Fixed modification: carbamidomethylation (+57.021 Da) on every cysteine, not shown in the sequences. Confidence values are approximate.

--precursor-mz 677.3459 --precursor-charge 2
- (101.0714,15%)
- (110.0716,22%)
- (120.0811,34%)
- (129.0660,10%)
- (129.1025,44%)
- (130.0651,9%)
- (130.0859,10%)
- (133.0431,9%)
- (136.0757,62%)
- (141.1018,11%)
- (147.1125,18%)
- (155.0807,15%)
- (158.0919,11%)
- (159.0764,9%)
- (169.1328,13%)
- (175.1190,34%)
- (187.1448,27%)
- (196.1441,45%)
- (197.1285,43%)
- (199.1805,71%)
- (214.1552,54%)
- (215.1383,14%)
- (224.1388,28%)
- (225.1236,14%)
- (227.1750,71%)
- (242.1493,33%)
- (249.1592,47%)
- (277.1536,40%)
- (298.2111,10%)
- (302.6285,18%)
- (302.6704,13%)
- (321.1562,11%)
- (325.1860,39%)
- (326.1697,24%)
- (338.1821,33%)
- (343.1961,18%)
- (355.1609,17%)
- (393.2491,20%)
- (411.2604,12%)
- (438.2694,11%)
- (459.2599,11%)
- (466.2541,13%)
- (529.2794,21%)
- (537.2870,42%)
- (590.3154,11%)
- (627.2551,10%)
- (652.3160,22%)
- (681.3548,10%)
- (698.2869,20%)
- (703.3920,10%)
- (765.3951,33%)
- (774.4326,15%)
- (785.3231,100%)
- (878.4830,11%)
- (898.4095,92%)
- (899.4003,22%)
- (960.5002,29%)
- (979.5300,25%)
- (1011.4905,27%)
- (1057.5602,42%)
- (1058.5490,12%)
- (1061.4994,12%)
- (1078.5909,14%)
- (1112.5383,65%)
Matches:
1. QLTIISACEYR, 0.99
Modified residues: only the fixed ones | Monoisotopic mass: 1352.6758 Da | Precursor mass error: +1.0 ppm | Explained intensity: 55% | Bond coverage: 8 of 10 | Observed mass: 1352.677 Da | Residues the ladder does not order: Q1-L2, C8-E9
Annotated peaks: [(175.1190, "y1"), (338.1821, "y2"), (627.2551, "y4"), (698.2869, "y5"), (785.3231, "y6"), (898.4095, "y7"), (1011.4905, "y8"), (1112.5383, "y9"), (242.1493, "b2"), (343.1961, "b3"), (158.0919, "y1-NH3"), (321.1562, "y2-NH3"), (224.1388, "b2-H2O"), (225.1236, "b2-NH3"), (325.1860, "b3-H2O"), (326.1697, "b3-NH3"), (438.2694, "b4-H2O"), (101.0714, "a1"), (214.1552, "a2"), (159.0764, "SA internal"), (187.1448, "LT-CO internal"), (197.1285, "LT-H2O internal"), (199.1805, "II-CO internal"), (215.1383, "LT internal"), (227.1750, "II internal"), (133.0431, "imm. C(cam)"), (136.0757, "imm. Y")]
Probably co-isolated: YLVTIIDAPGHR, charge 2, m/z 677.88; its peaks: b2 277.1536, y4 466.2541, y5 537.2870, y6 652.3160, y7 765.3951, y8 878.4830, y9 979.5300, y10 1078.5909

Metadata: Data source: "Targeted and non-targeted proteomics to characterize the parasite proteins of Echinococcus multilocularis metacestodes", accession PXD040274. The sample originates from Echinococcus multilocularis. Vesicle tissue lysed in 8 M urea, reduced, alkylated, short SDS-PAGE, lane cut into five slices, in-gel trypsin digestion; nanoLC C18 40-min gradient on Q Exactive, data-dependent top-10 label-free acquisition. Experimental condition: material: metacestode vesicle tissue; method: nanoLC C18, Q Exactive, data-dependent label-free. Proteolysis: trypsin. MS/MS fragmentation: HCD.